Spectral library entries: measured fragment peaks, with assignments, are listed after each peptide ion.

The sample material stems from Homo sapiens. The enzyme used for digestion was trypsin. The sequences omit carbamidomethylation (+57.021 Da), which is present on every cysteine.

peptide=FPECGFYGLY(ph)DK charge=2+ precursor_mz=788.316
128.97 11
262.14 26 y2
309.10 29
379.17 37
416.26 25
441.16 40
485.97 9
505.18 12 y3
534.15 23
535.05 22
536.20 32
536.31 23
544.10 25
547.26 24
549.66 24
560.69 29
574.21 25
577.23 57
579.19 38
591.22 40 b5
601.73 46 y9++
608.26 23
626.29 28
629.77 33
635.13 17
653.29 26
662.70 17
675.28 26 y5
675.30 28
676.27 36
694.79 19
714.78 100 y11++
714.79 79
720.28 31 b6-H2O
730.79 11
730.82 21
738.30 31 b6
748.34 40
753.36 18
753.87 49
772.40 25
779.32 21 p-H2O++
779.79 38 p-NH3++
791.28 12
830.38 17
838.34 28 y6
840.30 34
931.43 30
943.48 20
950.29 35
978.49 16
984.52 15
985.41 43 y7
1043.43 21
1044.43 32
1066.39 30
1118.49 32
1123.85 10
1124.53 9
1211.48 20
1212.46 18
1331.47 12
1331.49 25 y10
1430.87 13
P(correct): 99%

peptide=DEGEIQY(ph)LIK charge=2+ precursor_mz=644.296
246.12 21
277.12 53
355.07 29
395.13 41
403.16 33
404.19 30
413.12 40
413.13 35 b4-H2O
429.19 37
431.14 52 b4
485.18 20 internal IQY(ph)
522.26 37 y8++
526.78 27
529.70 24
534.56 58
538.15 23
544.22 36 b5
544.27 25
583.76 35
591.11 22
616.34 29
616.39 17
617.31 16
626.29 28
626.71 27
626.78 65
626.80 33
687.34 28
729.36 24
744.37 100 y5
744.39 23
744.51 26
745.45 30
745.50 20
757.33 33
769.24 38
785.01 17
787.24 17
797.28 28
839.34 26
857.45 86 y6
857.50 24
858.47 23
875.37 24
879.29 17
897.41 27
901.41 24
915.33 31 b7
916.31 20
970.50 24
986.51 22 y7
987.49 16
988.51 24
992.37 23
1017.43 20
1028.40 21 b8
1043.51 23
1043.52 74 y8
1043.54 20
1059.58 22
1141.49 21 b9
1144.49 16
1165.51 18
1184.54 28
P(correct): 99%